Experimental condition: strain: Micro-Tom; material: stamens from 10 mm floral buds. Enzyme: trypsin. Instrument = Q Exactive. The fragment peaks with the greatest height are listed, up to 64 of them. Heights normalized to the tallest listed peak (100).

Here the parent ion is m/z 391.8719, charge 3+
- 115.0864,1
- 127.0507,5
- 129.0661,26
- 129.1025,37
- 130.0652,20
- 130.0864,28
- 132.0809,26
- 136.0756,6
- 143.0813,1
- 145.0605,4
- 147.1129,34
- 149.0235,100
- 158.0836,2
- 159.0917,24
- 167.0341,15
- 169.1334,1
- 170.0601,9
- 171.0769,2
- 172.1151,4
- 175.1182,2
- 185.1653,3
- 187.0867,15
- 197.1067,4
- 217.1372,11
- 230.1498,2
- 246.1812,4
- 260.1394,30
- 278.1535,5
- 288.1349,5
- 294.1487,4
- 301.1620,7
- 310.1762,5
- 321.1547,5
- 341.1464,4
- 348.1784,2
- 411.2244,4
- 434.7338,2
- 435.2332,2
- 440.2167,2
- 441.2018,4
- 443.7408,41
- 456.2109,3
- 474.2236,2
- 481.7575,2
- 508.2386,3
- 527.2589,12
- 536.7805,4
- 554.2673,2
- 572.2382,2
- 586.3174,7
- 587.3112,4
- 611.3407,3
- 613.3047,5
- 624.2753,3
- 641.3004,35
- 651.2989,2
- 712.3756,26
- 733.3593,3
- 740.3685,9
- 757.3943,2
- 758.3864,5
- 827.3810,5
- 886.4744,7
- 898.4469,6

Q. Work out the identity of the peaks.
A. y8++ at 443.74; y1-H2O at 129.10; y1 at 147.11; a2 at 260.14; y1-NH3 at 130.09; W immonium at 159.09; y5 at 586.32; SGR internal at 301.16; y8 at 886.47; b2 at 288.13; y9++ at 536.78; PEN internal at 341.15; y2 at 246.18; y8-H2O++ M+1 at 435.23; y8-H2O++ at 434.73; PENV internal at 440.22

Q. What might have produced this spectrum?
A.
1) TWSGRPENVK (99%)

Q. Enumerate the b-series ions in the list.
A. b2.

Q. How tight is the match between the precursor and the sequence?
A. Using the theoretical m/z of 391.8719, one obtains an error of 0.0 ppm.

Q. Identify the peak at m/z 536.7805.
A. The ion y9++ gives the peak at m/z 536.7805; it corresponds to the last 9 residues (WSGRPENVK), charge 2+.